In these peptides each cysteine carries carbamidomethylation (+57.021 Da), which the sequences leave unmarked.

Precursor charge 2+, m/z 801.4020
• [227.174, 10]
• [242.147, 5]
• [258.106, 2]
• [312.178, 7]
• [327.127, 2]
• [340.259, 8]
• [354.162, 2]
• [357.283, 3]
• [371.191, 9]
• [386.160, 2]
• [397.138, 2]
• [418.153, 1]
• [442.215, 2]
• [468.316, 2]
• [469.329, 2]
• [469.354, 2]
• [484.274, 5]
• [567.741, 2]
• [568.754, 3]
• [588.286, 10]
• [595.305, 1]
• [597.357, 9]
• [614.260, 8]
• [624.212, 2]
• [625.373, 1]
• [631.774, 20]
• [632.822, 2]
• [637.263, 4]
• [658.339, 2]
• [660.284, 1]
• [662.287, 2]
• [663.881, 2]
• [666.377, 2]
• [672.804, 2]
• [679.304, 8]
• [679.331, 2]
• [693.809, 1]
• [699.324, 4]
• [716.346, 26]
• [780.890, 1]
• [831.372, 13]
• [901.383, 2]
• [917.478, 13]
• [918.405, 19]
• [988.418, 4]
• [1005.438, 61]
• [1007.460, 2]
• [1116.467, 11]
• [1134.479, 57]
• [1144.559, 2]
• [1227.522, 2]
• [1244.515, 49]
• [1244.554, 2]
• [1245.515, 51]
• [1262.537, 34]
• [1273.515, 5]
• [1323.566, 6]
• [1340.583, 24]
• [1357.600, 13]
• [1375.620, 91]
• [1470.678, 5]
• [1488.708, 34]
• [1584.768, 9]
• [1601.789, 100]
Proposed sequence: ILLQESSDQEFHR
Posterior probability: 50%
Runners-up: IILQESSDQEFHR (50%)
Mass alone cannot separate the I and L versions.
Measured neutral mass: 1600.789 Da
What each peak is, taking the likeliest candidate: b2 = 227.174, LQ internal = 242.147, QE internal = 258.106, y2 = 312.178, b3 = 340.259, LQE internal = 371.191, SSDQ internal = 418.153, y3-NH3 = 442.215, b4 = 468.316, LLQE internal = 484.274, y9(2+) = 567.741, y4 = 588.286, b5 = 597.357, y10(2+) = 631.774, b6-H2O = 666.377, y11-H2O(2+) = 679.304, y5-NH3 = 699.324, y5 = 716.346, y6 = 831.372, y7-NH3 = 901.383, y7 = 918.405, y8-NH3 = 988.418, y8 = 1005.438, y9-H2O = 1116.467, y9 = 1134.479, y10-H2O = 1244.515, y10-NH3 = 1245.515, y10 = 1262.537, y11-H2O = 1357.600, y11 = 1375.620, y12-H2O = 1470.678, y12 = 1488.708, prec = 1601.789

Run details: Proteolysis was carried out with trypsin. The instrument in this experiment was timsTOF Pro.